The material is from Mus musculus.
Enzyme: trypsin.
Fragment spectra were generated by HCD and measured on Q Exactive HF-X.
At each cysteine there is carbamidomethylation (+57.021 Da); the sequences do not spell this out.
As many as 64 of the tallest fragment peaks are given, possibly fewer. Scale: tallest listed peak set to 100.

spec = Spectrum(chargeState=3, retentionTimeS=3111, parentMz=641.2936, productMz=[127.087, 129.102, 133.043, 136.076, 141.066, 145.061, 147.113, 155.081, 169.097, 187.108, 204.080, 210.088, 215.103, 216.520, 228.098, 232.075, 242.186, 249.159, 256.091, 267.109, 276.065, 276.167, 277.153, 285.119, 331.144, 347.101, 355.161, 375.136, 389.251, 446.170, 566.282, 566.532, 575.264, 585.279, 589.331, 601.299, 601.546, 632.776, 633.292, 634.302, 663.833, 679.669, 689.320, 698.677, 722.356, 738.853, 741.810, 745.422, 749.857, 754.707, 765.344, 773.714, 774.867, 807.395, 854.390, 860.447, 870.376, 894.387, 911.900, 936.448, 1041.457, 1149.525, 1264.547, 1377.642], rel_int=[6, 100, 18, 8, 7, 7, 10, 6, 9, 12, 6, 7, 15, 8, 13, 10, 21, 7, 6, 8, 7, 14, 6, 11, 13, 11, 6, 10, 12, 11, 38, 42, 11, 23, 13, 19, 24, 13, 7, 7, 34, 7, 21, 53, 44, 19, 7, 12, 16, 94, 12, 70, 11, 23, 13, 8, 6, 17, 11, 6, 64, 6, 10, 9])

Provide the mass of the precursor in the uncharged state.
The neutral mass is 1920.859 Da, from (m/z − 1.00728) × 3.

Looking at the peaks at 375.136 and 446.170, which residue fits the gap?
The two peaks differ by 71.034; this matches alanine (A), residue mass 71.037.

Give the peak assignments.
m/z 147.113: y1
m/z 389.251: y3
m/z 589.331: y5
m/z 745.422: y7
m/z 860.447: y8
m/z 1149.525: y10
m/z 575.264: y10²⁺
m/z 1264.547: y11
m/z 632.776: y11²⁺
m/z 1377.642: y12
m/z 689.320: y12²⁺
m/z 738.853: y13²⁺
m/z 854.390: y15²⁺
m/z 911.900: y16²⁺
m/z 215.103: b2
m/z 375.136: b3
m/z 446.170: b4
m/z 129.102: y1-H2O
m/z 187.108: a2
m/z 133.043: immonium C(cam)

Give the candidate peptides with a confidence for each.
VDCAVLDCEDGVAENKK
Assignment confidence: very strong
Probably co-isolated: LKFEMTEQEK (2+, m/z 641.82): b2 242.186, y5 634.302, y6 765.344, y7 894.387, y8 1041.457